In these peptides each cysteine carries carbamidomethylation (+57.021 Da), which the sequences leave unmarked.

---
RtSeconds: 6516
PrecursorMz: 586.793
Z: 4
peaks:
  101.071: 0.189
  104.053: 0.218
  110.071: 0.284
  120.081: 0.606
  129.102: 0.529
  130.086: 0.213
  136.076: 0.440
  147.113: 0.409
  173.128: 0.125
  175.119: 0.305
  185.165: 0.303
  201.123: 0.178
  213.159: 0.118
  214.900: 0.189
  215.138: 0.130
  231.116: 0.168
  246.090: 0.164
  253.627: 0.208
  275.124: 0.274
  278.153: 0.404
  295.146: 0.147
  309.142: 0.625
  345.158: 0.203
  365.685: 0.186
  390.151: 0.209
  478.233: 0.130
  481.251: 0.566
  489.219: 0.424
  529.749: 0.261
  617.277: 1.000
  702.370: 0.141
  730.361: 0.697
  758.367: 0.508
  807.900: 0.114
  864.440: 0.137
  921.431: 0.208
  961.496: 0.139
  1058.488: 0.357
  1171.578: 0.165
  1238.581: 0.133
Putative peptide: HHDVQLVGGMVLHENSIAEMK
Conf.: firm
Modifications: none
Intensity explained: 76%
Cleavages seen: 12 of 20
Precursor neutral mass: 2343.143 Da
Residues the ladder does not order: G8-V11, E14-I17, A18-E19
Annotated peaks:
147.113: y1
278.153: y2
478.233: y4
921.431: y8
1058.488: y9
529.749: y9++
1171.578: y10
758.367: y14++
807.900: y15++
864.440: y16++
275.124: b2
390.151: b3
489.219: b4
617.277: b5
309.142: b5++
730.361: b6
365.685: b6++
129.102: y1-H2O
130.086: y1-NH3
702.370: a6
173.128: int. SI-CO
185.165: int. LV-CO
201.123: int. SI
213.159: int. LV
231.116: int. MV
246.090: int. GGM
345.158: int. VGGM
101.071: imm. Q
104.053: imm. M
110.071: imm. H

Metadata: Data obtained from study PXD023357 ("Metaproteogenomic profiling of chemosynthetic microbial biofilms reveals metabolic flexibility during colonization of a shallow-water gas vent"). Conditions of this sample: organism: microbial mat metagenome (Epsilon- and Gammaproteobacteria); material: filamentous microbial biofilm; setting: shallow-water marine gas vent, about 3 m depth; extract: total protein, Laemmli buffer and urea, in-gel trypsin digest; method: label-free nanoLC-MS/MS, C18, Q Exactive HF, data-dependent acquisition. Proteins were cut into peptides with trypsin.